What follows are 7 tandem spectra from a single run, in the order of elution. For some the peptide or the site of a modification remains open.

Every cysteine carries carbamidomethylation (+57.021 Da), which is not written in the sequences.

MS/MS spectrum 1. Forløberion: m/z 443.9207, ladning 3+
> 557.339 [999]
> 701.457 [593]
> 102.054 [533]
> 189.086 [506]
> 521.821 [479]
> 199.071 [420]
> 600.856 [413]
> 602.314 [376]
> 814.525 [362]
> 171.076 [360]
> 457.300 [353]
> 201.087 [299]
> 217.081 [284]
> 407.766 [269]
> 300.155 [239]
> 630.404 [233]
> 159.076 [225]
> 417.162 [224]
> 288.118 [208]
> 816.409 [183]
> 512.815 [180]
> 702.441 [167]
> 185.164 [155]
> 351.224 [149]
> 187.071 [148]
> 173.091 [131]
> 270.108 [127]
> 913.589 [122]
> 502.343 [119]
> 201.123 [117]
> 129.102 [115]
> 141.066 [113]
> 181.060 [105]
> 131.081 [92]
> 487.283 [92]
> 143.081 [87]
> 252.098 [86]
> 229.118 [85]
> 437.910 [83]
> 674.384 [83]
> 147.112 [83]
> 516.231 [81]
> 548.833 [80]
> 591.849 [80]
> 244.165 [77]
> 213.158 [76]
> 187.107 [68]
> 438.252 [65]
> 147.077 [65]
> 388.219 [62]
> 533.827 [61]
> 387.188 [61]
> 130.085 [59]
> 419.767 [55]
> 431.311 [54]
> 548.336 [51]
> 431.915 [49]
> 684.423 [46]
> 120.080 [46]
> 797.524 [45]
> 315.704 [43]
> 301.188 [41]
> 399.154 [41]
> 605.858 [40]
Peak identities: 102.054 [a1], 129.102 [y1-H2O], 130.085 [y1-NH3], 131.081 [int. SA-CO], 141.066 [int. SA-H2O], 147.112 [y1], 159.076 [int. SA], 173.091 [int. AE-CO], 185.164 [int. VI-CO], 189.086 [a2], 199.071 [b2-H2O], 201.087 [int. AE], 201.123 [int. EV-CO], 213.158 [int. VI], 217.081 [b2], 229.118 [int. EV], 270.108 [b3-H2O], 288.118 [b3], 300.155 [int. AEV], 315.704 [y5^2+], 351.224 [y6^2+], 387.188 [int. SAEV], 399.154 [b4-H2O], 407.766 [y7^2+], 417.162 [b4], 431.311 [y3], 457.300 [y8^2+], 502.343 [y4], 512.815 [y9-H2O^2+], 516.231 [b5], 521.821 [y9^2+], 548.336 [y10-H2O^2+], 557.339 [y10^2+], 591.849 [y11-H2O^2+], 600.856 [y11^2+], 630.404 [y5], 814.525 [y7], 913.589 [y8]
Leading candidate: [+42.0106]-SSAEVIAQARKK
Probability: 99%
Mass error: -0.7 ppm
Order not shown by the fragments: R10-K11

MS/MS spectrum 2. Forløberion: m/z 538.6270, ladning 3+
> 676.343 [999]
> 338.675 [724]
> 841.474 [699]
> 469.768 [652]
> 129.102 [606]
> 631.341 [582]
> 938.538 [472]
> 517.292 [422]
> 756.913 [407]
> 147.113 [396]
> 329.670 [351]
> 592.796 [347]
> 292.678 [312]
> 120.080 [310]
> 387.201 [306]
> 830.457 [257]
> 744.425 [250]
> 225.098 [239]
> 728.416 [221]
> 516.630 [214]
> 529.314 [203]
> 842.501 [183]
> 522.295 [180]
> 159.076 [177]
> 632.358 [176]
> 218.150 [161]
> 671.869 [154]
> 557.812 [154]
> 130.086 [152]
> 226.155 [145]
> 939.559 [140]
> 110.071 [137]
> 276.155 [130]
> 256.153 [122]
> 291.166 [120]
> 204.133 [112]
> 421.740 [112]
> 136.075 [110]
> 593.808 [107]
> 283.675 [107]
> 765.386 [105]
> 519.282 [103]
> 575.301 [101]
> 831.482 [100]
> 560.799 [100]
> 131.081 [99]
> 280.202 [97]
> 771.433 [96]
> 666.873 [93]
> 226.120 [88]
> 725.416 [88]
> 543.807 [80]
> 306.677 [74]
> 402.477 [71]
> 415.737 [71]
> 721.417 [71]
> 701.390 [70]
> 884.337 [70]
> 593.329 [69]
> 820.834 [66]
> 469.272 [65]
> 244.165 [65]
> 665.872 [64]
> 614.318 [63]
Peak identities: 129.102 [y1-H2O], 130.086 [y1-NH3], 131.081 [a2], 147.113 [y1], 159.076 [b2], 244.165 [a3], 256.153 [b5-H2O^2+], 276.155 [y2], 329.670 [b6-H2O^2+], 338.675 [b6^2+], 387.201 [b7^2+], 469.768 [y8^2+], 517.292 [y4], 529.314 [b5], 593.808 [y10^2+], 614.318 [y5-NH3], 631.341 [y5], 671.869 [y11^2+], 676.343 [b6], 744.425 [y6], 756.913 [y13^2+], 841.474 [y7], 938.538 [y8]
Leading candidate: TGLRTM[+15.9949]PPINLQEK
Probability: 99%
Mass error: -0.9 ppm
Order not shown by the fragments: L11-Q12

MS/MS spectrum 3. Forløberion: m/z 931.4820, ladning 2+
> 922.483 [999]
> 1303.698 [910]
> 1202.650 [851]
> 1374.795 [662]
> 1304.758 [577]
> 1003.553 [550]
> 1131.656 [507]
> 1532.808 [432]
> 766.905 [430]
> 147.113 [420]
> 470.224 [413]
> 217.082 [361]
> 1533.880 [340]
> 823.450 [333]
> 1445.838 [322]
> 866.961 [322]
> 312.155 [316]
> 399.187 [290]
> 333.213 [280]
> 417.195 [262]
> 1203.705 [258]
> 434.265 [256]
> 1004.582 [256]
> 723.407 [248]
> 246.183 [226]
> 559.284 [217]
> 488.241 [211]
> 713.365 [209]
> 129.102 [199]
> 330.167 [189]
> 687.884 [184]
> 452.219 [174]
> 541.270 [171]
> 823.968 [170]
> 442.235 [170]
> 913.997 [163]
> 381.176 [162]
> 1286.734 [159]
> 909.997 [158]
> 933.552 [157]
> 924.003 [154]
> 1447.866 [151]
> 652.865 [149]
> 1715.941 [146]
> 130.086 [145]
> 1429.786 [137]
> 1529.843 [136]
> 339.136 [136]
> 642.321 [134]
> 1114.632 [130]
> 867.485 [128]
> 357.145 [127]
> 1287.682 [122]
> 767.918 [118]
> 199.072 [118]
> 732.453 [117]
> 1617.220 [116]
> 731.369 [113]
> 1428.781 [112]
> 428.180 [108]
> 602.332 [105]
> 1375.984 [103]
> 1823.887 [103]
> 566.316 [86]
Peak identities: 129.102 [y1-H2O], 130.086 [y1-NH3], 147.113 [y1], 199.072 [b2-H2O], 217.082 [b2], 246.183 [y2], 312.155 [b3-H2O], 330.167 [b3], 333.213 [y3], 399.187 [b4-H2O], 417.195 [b4], 434.265 [y4], 470.224 [b5-H2O], 488.241 [b5], 541.270 [b6-H2O], 566.316 [y11^2+], 642.321 [b7-H2O], 687.884 [y14^2+], 731.369 [b8], 766.905 [y16^2+], 823.450 [y17^2+], 866.961 [y18^2+], 922.483 [precursor-H2O^2+], 1003.553 [y10], 1202.650 [y12], 1303.698 [y13], 1532.808 [y16]
Leading candidate: ESLSAATAQAAERAATSVK
Probability: 99%
Mass error: -2.5 ppm
Order not shown by the fragments: A10-A15

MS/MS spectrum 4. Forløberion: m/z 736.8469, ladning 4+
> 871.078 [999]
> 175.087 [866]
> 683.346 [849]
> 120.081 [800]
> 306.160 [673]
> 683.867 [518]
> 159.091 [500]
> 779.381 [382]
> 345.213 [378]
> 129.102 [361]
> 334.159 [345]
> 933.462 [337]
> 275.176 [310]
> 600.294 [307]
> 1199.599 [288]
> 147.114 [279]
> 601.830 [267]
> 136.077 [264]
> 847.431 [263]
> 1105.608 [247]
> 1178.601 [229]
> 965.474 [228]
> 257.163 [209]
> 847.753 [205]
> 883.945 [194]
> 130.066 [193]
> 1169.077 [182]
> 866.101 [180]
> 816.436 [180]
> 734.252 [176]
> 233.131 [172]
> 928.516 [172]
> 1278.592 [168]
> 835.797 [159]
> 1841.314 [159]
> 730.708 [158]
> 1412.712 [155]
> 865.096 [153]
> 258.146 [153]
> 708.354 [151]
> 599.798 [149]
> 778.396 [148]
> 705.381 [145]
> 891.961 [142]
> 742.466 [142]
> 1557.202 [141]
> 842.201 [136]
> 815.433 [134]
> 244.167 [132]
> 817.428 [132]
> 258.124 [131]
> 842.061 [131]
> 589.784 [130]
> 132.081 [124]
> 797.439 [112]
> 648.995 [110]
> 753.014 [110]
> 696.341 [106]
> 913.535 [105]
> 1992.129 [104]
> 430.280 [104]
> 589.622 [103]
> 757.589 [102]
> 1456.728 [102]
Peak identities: 120.081 [imm F], 129.102 [y1-H2O], 136.077 [imm Y], 147.114 [y1], 159.091 [imm W], 257.163 [y2-H2O], 258.146 [y2-NH3], 275.176 [y2], 306.160 [a2], 334.159 [b2], 589.784 [b10^2+]
Leading candidate: FWANFARNGNPNGEGLPHWPEYNQK with an M+1 precursor
Probability: 30%
Could also be: FWANFARNGNPN[+0.9840]GEGLPHWPEYNQK (prob. 20%); anything else (prob. 50%)

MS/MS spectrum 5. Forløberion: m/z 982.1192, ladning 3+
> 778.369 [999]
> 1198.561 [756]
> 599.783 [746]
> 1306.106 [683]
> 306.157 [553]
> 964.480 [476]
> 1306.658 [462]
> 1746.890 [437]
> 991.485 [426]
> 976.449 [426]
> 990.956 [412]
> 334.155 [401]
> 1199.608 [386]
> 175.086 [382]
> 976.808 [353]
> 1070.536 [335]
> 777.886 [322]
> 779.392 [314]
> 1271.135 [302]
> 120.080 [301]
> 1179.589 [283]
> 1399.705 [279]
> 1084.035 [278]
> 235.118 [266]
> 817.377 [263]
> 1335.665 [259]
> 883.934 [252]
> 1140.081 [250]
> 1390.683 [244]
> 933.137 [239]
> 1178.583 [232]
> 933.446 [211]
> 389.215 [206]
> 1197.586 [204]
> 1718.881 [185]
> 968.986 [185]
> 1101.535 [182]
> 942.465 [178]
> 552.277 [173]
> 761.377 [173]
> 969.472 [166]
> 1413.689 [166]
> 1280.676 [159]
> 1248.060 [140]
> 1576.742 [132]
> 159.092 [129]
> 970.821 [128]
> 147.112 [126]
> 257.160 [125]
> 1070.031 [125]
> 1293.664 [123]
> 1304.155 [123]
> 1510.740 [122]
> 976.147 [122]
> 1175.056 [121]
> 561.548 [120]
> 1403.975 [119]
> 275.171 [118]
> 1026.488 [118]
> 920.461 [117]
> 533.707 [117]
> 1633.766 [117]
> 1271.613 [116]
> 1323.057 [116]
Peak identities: 120.080 [imm F], 147.112 [y1], 159.092 [imm W], 257.160 [y2-H2O], 275.171 [y2], 306.157 [a2], 334.155 [b2], 389.215 [y3], 552.277 [y4], 599.783 [y9^2+], 778.369 [y6], 976.449 [precursor-NH3^3+], 990.956 [b18^2+], 1198.561 [y9], 1306.106 [y23^2+]
Leading candidate: FWANFARN[+0.9840]GNPNGEGLPHWPEYNQK
Probability: 40%
Could also be: FWANFARNGNPN[+0.9840]GEGLPHWPEYNQK (prob. 35%); FWAN[+0.9840]FARNGNPNGEGLPHWPEYNQK (prob. 10%); anything else (prob. 15%)

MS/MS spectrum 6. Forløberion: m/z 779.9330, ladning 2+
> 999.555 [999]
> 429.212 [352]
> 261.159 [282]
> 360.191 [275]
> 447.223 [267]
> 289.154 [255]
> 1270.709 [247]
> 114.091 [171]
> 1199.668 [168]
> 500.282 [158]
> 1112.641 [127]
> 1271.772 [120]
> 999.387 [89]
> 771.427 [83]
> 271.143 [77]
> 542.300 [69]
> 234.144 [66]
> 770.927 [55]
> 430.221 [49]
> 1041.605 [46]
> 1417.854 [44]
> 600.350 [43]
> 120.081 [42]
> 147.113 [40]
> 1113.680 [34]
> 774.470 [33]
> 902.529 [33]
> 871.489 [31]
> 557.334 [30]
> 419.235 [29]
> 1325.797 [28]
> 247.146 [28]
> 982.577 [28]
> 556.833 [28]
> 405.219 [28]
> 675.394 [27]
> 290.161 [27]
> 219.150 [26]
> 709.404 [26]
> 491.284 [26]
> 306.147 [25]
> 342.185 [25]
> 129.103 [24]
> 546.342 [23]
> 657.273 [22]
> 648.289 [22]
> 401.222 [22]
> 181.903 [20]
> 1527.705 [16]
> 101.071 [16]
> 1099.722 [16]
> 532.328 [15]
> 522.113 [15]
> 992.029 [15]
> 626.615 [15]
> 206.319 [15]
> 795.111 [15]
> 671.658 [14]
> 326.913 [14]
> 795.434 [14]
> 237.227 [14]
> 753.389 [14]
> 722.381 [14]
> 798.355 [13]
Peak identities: 101.071 [imm Q], 114.091 [a1], 120.081 [imm F], 129.103 [y1-H2O], 147.113 [y1], 234.144 [y2], 261.159 [a2], 271.143 [b2-H2O], 289.154 [b2], 306.147 [int. FAS], 360.191 [b3], 429.212 [b4-H2O], 447.223 [b4], 500.282 [y9^2+], 542.300 [b5-H2O], 770.927 [precursor-H2O^2+], 771.427 [precursor-H2O^2+ M+1], 999.555 [y9], 1112.641 [y10], 1199.668 [y11], 1270.709 [y12]
Leading candidate: [+42.0106]-VFASLPQVERGVSK
Probability: 99%
Mass error: -0.0 ppm
Order not shown by the fragments: V1-F2, P6-V12

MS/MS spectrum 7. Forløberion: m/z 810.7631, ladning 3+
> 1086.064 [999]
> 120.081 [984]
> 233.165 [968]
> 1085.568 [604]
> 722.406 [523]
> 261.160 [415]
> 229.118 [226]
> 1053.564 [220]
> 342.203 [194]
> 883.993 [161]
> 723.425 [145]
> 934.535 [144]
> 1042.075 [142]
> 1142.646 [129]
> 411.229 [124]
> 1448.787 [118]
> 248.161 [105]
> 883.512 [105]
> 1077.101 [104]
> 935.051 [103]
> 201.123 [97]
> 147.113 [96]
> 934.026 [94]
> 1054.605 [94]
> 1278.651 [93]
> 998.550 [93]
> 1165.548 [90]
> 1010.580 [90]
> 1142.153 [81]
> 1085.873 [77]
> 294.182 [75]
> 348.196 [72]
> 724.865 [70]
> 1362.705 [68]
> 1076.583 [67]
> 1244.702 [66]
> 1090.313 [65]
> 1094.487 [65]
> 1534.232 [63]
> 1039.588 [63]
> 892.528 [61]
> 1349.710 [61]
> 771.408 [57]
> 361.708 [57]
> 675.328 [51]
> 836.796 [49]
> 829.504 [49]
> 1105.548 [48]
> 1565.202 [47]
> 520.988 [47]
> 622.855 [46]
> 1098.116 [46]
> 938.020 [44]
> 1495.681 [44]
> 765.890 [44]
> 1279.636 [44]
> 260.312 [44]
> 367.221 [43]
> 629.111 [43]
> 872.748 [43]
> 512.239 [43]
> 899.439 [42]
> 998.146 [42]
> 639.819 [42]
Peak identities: 120.081 [imm F], 147.113 [y1], 201.123 [int. LS], 233.165 [a2], 248.161 [y2], 261.160 [b2], 348.196 [b3], 361.708 [y6^2+], 411.229 [y3], 722.406 [y6], 892.528 [y8], 934.026 [y16^2+], 934.535 [y16^2+ M+1], 998.550 [y17^2+], 1053.564 [y19-CH4SO^2+], 1085.568 [y19^2+], 1086.064 [y19^2+ M+1]
Leading candidate: FLSSETPRINVFM[+15.9949]AVPTIYTK
Probability: 90%
Mass error: +0.4 ppm
Order not shown by the fragments: F1-L2, T6-M13, A14-V15, P16-I18

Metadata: The sample was prepared from Homo sapiens. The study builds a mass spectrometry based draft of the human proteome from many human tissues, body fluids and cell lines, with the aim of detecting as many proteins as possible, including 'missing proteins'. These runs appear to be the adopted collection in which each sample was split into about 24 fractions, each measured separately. Protein extracts digested with trypsin, each sample separated into about 24 fractions, analysed by nanoLC-MS/MS on LTQ Orbitrap Velos or LTQ Orbitrap Elite. Digestion of the proteins employed trypsin. The fragments were produced by HCD.